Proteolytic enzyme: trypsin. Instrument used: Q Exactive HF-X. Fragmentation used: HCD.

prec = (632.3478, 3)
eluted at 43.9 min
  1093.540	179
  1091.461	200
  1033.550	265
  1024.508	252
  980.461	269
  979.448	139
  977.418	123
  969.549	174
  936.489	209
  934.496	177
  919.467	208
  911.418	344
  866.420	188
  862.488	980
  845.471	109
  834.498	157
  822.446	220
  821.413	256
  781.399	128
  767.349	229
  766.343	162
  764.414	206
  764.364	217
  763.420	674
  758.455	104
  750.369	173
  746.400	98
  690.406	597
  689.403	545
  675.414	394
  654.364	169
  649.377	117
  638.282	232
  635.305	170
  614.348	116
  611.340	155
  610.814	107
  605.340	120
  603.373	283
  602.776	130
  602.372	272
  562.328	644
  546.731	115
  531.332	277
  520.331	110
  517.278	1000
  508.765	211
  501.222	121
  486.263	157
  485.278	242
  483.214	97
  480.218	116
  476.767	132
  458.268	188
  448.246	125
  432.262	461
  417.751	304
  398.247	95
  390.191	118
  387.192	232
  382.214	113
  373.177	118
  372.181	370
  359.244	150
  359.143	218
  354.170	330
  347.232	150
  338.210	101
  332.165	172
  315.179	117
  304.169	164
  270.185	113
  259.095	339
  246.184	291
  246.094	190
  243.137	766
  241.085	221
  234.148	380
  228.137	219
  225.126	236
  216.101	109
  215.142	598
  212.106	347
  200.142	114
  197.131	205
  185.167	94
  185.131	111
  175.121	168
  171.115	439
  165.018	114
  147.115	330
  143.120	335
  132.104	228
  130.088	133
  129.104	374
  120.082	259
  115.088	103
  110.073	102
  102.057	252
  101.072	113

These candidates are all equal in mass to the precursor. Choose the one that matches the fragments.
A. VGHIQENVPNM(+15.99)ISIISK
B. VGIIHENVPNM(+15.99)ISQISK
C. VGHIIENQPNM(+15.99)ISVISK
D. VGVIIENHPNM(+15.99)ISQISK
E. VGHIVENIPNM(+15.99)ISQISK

Select B (VGIIHENVPNM(+15.99)ISQISK). How many b and y ions does each candidate match? 3 for A, 17 for B, 7 for C, 12 for D and 12 for E.

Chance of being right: 0.99
Peak identities:
147.115,y1
234.148,y2
347.232,y3
562.328,y5
675.414,y6
338.210,y6++
822.446,y7
936.489,y8
1033.550,y9
517.278,y9++
270.185,b3
520.331,b5
649.377,b6
763.420,b7
382.214,b7++
862.488,b8
610.814,b11++
130.088,y1-NH3
458.268,y4-NH3
758.455,y7-CH4SO
919.467,y8-NH3
969.549,y9-CH4SO
485.278,y9-CH4SO++
508.765,y9-NH3++
746.400,b7-NH3
845.471,b8-NH3
129.104,a2
834.498,a8
359.143,internal PNM(+15.99)
101.072,Q immonium
102.057,E immonium
110.073,H immonium